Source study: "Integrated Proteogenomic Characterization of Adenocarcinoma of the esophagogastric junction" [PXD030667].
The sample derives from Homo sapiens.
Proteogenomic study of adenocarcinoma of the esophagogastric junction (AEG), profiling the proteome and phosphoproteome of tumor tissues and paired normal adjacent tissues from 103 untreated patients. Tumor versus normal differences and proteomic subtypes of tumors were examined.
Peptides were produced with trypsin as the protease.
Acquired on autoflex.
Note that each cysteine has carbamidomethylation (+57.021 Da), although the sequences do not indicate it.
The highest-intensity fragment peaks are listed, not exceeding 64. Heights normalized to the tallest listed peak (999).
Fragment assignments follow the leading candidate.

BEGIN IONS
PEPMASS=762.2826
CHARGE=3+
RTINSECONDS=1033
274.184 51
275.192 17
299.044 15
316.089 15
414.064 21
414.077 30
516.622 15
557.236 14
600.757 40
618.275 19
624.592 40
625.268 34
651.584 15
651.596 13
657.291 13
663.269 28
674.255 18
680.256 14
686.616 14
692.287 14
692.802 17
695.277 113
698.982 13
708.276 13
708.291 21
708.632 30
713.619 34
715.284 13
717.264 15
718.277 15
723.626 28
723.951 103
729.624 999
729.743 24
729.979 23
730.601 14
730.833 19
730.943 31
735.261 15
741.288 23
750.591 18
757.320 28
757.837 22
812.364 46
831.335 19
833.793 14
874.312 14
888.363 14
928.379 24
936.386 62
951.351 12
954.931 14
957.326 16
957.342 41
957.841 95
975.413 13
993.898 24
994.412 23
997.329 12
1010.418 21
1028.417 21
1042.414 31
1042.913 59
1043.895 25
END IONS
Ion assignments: 274.18 y2 +VR, 618.28 y5 +NDD, 812.36 y7 +GH, 975.41 y8 +Y, 657.29 y11^2+ +NSH, 692.80 y12^2+ +A, 757.32 y13^2+ +E, 936.39 y16^2+ +PNM(+15.99), 624.59 y16^3+, 993.90 y17^2+ +D, 299.04 b2 +MS(+79.97), 414.08 b3 +D, 1028.42 y18-98^2+, 316.09 b3-98, 874.31 b8-98, 957.34 b17-98^2+, 997.33 b17-18^2+, 729.62 prec-98^3+
Top hit: MS(+79.97)DPNM(+15.99)EANSHYGHNDDVR
ID confidence: high, 99%
Mods: phosphorylation on S2 and oxidation on M6
Chemical formula: C87H130N29O38PS2
Precursor mass error: -2.2 ppm
Share of listed intensity explained: 55%
Bond coverage: 9 of 18
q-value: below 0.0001
Source protein: Platelet endothelial cell adhesion molecule (PECAM1, P16284)
Organism: Homo sapiens
Neutral mass: 2283.826 Da
Residues the ladder does not order: M1-S2, P4-M6, N9-H11, G13-H14, N15-D17, V18-R19